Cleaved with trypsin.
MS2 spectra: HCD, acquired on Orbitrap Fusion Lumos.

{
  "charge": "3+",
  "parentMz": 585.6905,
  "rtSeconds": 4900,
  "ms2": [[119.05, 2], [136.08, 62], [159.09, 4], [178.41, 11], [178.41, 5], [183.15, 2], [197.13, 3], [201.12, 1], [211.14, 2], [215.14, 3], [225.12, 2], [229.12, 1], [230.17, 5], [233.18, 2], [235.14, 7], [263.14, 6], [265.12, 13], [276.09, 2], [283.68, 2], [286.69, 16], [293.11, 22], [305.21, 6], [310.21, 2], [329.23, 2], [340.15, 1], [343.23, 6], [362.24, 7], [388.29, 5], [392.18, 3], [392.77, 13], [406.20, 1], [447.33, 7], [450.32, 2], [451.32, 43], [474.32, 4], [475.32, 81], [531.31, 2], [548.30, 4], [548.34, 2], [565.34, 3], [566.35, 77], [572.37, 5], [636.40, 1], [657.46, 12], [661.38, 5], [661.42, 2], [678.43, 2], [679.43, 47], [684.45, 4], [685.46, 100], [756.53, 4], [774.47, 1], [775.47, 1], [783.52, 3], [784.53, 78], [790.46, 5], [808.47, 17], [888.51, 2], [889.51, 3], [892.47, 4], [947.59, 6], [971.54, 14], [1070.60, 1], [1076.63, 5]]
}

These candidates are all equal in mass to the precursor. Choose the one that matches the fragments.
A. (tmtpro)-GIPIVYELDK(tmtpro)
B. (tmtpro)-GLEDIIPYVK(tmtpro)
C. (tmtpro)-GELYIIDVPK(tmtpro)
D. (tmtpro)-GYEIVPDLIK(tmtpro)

A
How many b and y ions match? 14 for A, 3 for B, 2 for C and 2 for D.

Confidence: 0.99
Assigned peaks:
136.08 Imm-Y
183.15 IP-CO internal
201.12 LD-CO internal
211.14 IP internal
229.12 LD internal
235.14 VY-CO internal
263.14 VY internal
265.12 YE-CO internal
283.68 y2^2+
293.11 YE internal
305.21 intact tag
310.21 PIV internal
362.24 b1
392.18 VYE internal
406.20 YEL internal
447.33 a2
451.32 y1
475.32 b2
548.34 y2-H2O
566.35 y2
572.37 b3
657.46 a4
661.42 y3-H2O
679.43 y3
685.46 b4
756.53 a5
784.53 b5
790.46 y4-H2O
808.47 y4
947.59 b6
971.54 y5
1070.60 y6
1076.63 b7